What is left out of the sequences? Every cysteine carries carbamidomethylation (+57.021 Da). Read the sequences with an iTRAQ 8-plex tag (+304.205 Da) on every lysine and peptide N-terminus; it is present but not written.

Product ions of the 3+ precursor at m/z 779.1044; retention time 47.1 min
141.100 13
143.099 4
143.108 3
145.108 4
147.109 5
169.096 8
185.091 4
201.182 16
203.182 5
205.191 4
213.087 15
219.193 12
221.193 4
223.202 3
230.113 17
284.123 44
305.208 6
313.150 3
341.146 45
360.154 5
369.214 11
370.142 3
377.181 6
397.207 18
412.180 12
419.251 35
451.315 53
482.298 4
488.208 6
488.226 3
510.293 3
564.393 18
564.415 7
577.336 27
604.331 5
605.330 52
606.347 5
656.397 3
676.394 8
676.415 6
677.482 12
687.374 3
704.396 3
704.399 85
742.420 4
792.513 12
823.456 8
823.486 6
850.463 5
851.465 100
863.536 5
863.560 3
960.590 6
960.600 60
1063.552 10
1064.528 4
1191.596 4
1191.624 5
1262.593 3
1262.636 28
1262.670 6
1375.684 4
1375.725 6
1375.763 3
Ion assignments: 451.315 (y1+), 564.393 (y2+), 677.482 (y3+), 792.513 (y4+), 863.560 (y5+), 960.600 (y6+), 419.251 (b1+), 605.330 (b2+), 704.399 (b3+), 851.465 (b4+), 1063.552 (b6+), 1191.596 (b7+), 1262.636 (b8+), 1375.725 (b9+), 687.374 (b3-NH3+), 577.336 (a2+), 676.415 (a3+), 141.100 (internal PA-CO), 169.096 (internal PA), 185.091 (internal PD-CO), 213.087 (internal PD), 284.123 (internal PAD), 341.146 (internal PDQ), 360.154 (internal FPD), 397.207 (internal LPAD), 412.180 (internal PDQA), 488.208 (internal FPDQ)
Leading candidate: NWVFPDQALPADLIK, 99%
Modified residues: only the fixed ones | Molecular formula: C96[13C]14H171N25[15N]2O28 | Cleavages seen: 13 of 14 | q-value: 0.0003 | Neutral mass: 2334.291 Da

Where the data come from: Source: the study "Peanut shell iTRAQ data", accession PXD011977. This one is from Arachis hypogaea. Experimental condition: run type: fraction series; material: shell; extract: high-pH reversed-phase peptide fraction; itraq channels: mixed treatment conditions. Proteolysis was carried out with trypsin. Instrument: TripleTOF 5600.